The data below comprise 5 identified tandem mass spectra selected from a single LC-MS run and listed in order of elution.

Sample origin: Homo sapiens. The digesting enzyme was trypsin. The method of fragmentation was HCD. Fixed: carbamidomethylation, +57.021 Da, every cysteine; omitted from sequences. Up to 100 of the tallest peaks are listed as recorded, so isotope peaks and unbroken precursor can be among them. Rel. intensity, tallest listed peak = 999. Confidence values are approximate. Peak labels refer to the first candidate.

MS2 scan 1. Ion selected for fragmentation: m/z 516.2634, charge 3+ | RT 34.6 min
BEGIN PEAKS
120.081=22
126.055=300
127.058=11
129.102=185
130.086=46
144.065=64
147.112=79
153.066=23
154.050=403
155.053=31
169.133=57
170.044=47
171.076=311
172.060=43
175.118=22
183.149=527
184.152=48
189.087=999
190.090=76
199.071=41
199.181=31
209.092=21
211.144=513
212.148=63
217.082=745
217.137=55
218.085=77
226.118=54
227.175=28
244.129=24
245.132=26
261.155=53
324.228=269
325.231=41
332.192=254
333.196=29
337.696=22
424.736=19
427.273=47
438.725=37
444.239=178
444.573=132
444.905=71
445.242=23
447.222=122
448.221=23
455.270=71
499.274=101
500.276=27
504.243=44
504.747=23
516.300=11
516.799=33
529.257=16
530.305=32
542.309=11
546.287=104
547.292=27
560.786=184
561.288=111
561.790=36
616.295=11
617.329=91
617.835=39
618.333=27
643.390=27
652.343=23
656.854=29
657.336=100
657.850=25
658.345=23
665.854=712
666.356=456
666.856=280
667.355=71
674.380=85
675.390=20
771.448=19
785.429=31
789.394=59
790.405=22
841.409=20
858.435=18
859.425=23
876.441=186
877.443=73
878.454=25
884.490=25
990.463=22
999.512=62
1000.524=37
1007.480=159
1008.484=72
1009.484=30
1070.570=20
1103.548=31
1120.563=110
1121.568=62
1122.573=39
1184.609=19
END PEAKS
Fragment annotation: 147.11 = y1 | 261.16 = y2 | 332.19 = y3 | 447.22 = y4 | 546.29 = y5 | 674.38 = y6 | 337.70 = y6^2+ | 876.44 = y8 | 438.73 = y8^2+ | 1007.48 = y9 | 504.24 = y9^2+ | 1120.56 = y10 | 560.79 = y10^2+ | 617.33 = y11^2+ | 665.85 = y12^2+ | 444.24 = y12^3+ | 217.08 = b2 | 129.10 = y1-18 | 130.09 = y1-17 | 244.13 = y2-17 | 529.26 = y5-17 | 858.44 = y8-18 | 990.46 = y9-17 | 1103.55 = y10-17 | 656.85 = y12-18^2+ | 657.34 = y12-17^2+ | 199.07 = b2-18 | 189.09 = a2 | 183.15 = internal PL-28 | 199.18 = internal LL-28 | 211.14 = internal PL | 217.14 = internal LM-28 | 227.18 = internal LL | 245.13 = internal LM | 324.23 = internal PLL | 455.27 = internal PLLM | 184.15 = internal PL-28 isotope | 190.09 = a2 isotope | 212.15 = internal PL isotope | 218.09 = b2 isotope | 325.23 = internal PLL isotope | 333.20 = y3 isotope | 444.57 = y12^3+ isotope | 444.91 = y12^3+ 2nd isotope | 445.24 = y12^3+ 3rd isotope | 448.22 = y4 isotope | 504.75 = y9^2+ isotope | 547.29 = y5 isotope | 561.29 = y10^2+ isotope | 561.79 = y10^2+ 2nd isotope | 617.84 = y11^2+ isotope | 618.33 = y11^2+ 2nd isotope | 666.36 = y12^2+ isotope | 666.86 = y12^2+ 2nd isotope | 667.36 = y12^2+ 3rd isotope | 877.44 = y8 isotope | 878.45 = y8 2nd isotope | 1008.48 = y9 isotope | 1009.48 = y9 2nd isotope | 1121.57 = y10 isotope | 1122.57 = y10 2nd isotope
Peptide: SEPLLMSDKVDANK, 0.99
Cleavages seen: 11 of 13

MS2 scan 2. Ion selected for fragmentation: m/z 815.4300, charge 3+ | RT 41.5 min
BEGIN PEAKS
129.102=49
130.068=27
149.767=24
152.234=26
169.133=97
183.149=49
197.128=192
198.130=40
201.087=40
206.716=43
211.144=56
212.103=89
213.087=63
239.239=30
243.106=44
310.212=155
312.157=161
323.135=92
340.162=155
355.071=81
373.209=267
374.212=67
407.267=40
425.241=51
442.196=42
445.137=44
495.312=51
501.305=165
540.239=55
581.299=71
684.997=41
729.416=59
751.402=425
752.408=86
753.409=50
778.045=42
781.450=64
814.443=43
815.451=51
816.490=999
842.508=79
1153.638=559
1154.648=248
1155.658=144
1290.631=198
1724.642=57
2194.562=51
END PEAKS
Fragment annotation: 373.21 = y3 | 501.31 = y4 | 729.42 = y6 | 842.51 = y7 | 1153.64 = y10 | 197.13 = b2 | 310.21 = b3 | 407.27 = b4 | 751.40 = b8 | 1290.63 = b13 | 129.10 = y1-18 | 130.07 = y2-17^2+ | 169.13 = a2 | 183.15 = internal PL-28 | 201.09 = internal AE | 211.14 = internal PL | 212.10 = internal PN | 213.09 = internal PD | 312.16 = internal PDV | 340.16 = internal PNQ | 425.24 = internal PDVL | 442.20 = internal PSADA | 540.24 = internal PNQAE | 581.30 = internal PLPSAD | 198.13 = b2 isotope | 374.21 = y3 isotope | 752.41 = b8 isotope | 753.41 = b8 2nd isotope | 1154.65 = y10 isotope | 1155.66 = y10 2nd isotope
Peptide: VPLPSADAPNQAEPDVLVEKPEK picked at isotope +1, 0.90
Cleavages seen: 9 of 22

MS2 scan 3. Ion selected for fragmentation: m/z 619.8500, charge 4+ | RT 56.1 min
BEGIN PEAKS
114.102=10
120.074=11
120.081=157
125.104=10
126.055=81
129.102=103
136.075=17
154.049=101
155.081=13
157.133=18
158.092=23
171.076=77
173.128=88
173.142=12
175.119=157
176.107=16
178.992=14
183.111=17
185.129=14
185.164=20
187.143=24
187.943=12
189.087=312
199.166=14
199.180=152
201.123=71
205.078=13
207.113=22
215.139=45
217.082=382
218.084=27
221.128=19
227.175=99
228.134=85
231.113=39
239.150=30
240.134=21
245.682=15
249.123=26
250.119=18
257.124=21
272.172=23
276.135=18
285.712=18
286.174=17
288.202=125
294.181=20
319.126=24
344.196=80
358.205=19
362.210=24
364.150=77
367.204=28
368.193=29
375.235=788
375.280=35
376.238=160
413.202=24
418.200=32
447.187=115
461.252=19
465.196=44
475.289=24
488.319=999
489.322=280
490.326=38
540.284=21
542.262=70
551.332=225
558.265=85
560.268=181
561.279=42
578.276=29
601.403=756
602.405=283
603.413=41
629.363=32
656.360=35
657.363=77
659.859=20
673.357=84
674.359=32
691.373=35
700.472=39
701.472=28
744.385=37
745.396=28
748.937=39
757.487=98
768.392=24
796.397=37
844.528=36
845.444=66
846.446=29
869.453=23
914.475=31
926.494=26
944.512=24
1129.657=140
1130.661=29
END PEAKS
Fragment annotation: 175.12 = y1 | 288.20 = y2 | 375.24 = y3 | 488.32 = y4 | 601.40 = y5 | 700.47 = y6 | 757.49 = y7 | 844.53 = y8 | 1129.66 = y11 | 217.08 = b2 | 364.15 = b3 | 465.20 = b4 | 578.28 = b5 | 158.09 = y1-17 | 358.21 = y3-17 | 447.19 = b4-18 | 560.27 = b5-18 | 673.36 = b6-18 | 744.39 = b7-18 | 845.44 = b8-18 | 944.51 = b9-18 | 189.09 = a2 | 157.13 = internal LA-28 | 173.13 = internal TV-28 | 183.11 = internal TV-18 | 185.13 = internal LA | 187.14 = internal TI-28 | 199.18 = internal IL-28 | 201.12 = internal TV | 215.14 = internal TI | 221.13 = internal FT-28 | 227.18 = internal IL | 228.13 = internal VQ | 231.11 = internal FT-18 | 249.12 = internal FT | 257.12 = internal QQ | 286.17 = internal LAT | 344.20 = internal FTI-18 | 362.21 = internal FTI | 475.29 = internal FTIL | 120.08 = imm. F | 218.08 = b2 isotope | 376.24 = y3 isotope | 489.32 = y4 isotope | 490.33 = y4 2nd isotope | 602.41 = y5 isotope | 603.41 = y5 2nd isotope | 674.36 = b6-18 isotope | 701.47 = y6 isotope | 846.45 = b8-18 isotope | 1130.66 = y11 isotope
Peptide: SEFTILATVQQKPSTSGVILSIR picked at isotope +1, 0.90
Cleavages seen: 13 of 22

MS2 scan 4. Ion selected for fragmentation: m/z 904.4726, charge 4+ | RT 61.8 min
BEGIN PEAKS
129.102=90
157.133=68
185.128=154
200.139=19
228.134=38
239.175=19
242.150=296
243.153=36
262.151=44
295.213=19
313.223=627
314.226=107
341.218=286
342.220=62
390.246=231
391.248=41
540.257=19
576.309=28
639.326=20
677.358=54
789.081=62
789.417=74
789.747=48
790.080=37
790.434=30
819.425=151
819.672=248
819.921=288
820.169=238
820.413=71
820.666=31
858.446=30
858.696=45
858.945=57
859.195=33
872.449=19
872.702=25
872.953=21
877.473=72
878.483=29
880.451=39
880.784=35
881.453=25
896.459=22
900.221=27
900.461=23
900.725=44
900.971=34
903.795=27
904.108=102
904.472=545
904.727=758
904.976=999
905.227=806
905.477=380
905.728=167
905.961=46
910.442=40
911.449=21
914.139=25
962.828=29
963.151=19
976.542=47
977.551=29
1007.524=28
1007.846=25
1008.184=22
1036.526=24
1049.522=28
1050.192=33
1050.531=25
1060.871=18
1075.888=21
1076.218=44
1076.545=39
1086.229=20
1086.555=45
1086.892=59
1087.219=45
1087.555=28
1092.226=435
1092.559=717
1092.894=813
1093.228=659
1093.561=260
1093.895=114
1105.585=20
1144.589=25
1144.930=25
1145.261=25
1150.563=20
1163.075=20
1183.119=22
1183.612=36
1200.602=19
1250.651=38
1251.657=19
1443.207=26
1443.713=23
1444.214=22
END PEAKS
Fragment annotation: 390.25 = y3 | 576.31 = y5 | 677.36 = y6 | 790.43 = y7 | 877.47 = y8 | 976.54 = y9 | 1105.59 = y10 | 1183.12 = y21^2+ | 789.08 = y21^3+ | 1092.23 = y30^3+ | 858.45 = y32^4+ | 185.13 = b2 | 242.15 = b3 | 341.22 = b4 | 1250.65 = b13 | 1075.89 = b31^3+ | 129.10 = y1-18 | 157.13 = a2 | 313.22 = a4 | 900.22 = p-17^4+ | 904.47 = p^4+ | 228.13 = internal AGV | 540.26 = internal PASHF | 639.33 = internal PASHFV | 243.15 = b3 isotope | 314.23 = a4 isotope | 342.22 = b4 isotope | 391.25 = y3 isotope | 789.42 = y21^3+ isotope | 789.75 = y21^3+ 2nd isotope | 790.08 = y21^3+ 3rd isotope | 858.70 = y32^4+ isotope | 858.95 = y32^4+ 2nd isotope | 859.20 = y32^4+ 3rd isotope | 878.48 = y8 isotope | 904.73 = p^4+ isotope | 904.98 = p^4+ 2nd isotope | 905.23 = p^4+ 3rd isotope | 977.55 = y9 isotope | 1076.22 = b31^3+ isotope | 1076.55 = b31^3+ 2nd isotope | 1092.56 = y30^3+ isotope | 1092.89 = y30^3+ 2nd isotope | 1093.23 = y30^3+ 3rd isotope | 1183.61 = y21^2+ isotope | 1251.66 = b13 isotope
Peptide: LAGVPASHFVGVDGVRAFLQTYSHEVSLTADSRK, 0.99
Cleavages seen: 11 of 33

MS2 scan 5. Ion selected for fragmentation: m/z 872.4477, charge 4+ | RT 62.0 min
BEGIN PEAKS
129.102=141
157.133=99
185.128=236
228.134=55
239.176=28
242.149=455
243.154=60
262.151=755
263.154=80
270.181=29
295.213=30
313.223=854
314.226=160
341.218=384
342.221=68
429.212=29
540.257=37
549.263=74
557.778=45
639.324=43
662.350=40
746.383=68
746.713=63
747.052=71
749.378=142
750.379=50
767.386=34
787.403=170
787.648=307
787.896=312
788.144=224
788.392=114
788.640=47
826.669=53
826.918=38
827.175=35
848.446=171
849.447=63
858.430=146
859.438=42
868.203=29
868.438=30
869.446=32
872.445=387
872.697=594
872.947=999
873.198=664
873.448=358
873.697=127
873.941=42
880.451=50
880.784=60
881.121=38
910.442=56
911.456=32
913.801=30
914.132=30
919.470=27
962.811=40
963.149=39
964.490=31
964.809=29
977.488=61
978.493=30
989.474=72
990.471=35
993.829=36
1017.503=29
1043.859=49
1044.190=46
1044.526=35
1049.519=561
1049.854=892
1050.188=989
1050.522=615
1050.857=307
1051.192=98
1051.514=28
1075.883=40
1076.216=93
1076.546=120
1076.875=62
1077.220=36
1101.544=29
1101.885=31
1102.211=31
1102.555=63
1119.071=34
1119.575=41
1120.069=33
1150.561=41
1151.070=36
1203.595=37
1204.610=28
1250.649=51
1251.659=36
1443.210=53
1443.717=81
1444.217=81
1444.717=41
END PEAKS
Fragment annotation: 262.15 = y2 | 549.26 = y5 | 662.35 = y6 | 749.38 = y7 | 848.45 = y8 | 977.49 = y9 | 557.78 = y10^2+ | 1119.07 = y20^2+ | 746.38 = y20^3+ | 964.49 = y26^3+ | 1049.52 = y29^3+ | 1101.54 = y31^3+ | 185.13 = b2 | 242.15 = b3 | 341.22 = b4 | 1250.65 = b13 | 1075.88 = b31^3+ | 157.13 = a2 | 313.22 = a4 | 872.45 = p^4+ | 228.13 = internal AGV | 540.26 = internal PASHF | 639.32 = internal PASHFV | 243.15 = b3 isotope | 263.15 = y2 isotope | 314.23 = a4 isotope | 342.22 = b4 isotope | 746.71 = y20^3+ isotope | 747.05 = y20^3+ 2nd isotope | 750.38 = y7 isotope | 849.45 = y8 isotope | 872.70 = p^4+ isotope | 872.95 = p^4+ 2nd isotope | 873.20 = p^4+ 3rd isotope | 978.49 = y9 isotope | 1049.85 = y29^3+ isotope | 1050.19 = y29^3+ 2nd isotope | 1050.52 = y29^3+ 3rd isotope | 1076.22 = b31^3+ isotope | 1076.55 = b31^3+ 2nd isotope | 1076.88 = b31^3+ 3rd isotope | 1101.89 = y31^3+ isotope | 1102.21 = y31^3+ 2nd isotope | 1102.56 = y31^3+ 3rd isotope | 1119.58 = y20^2+ isotope | 1120.07 = y20^2+ 2nd isotope | 1251.66 = b13 isotope
Peptide: LAGVPASHFVGVDGVRAFLQTYSHEVSLTADSR, 0.99
Cleavages seen: 12 of 32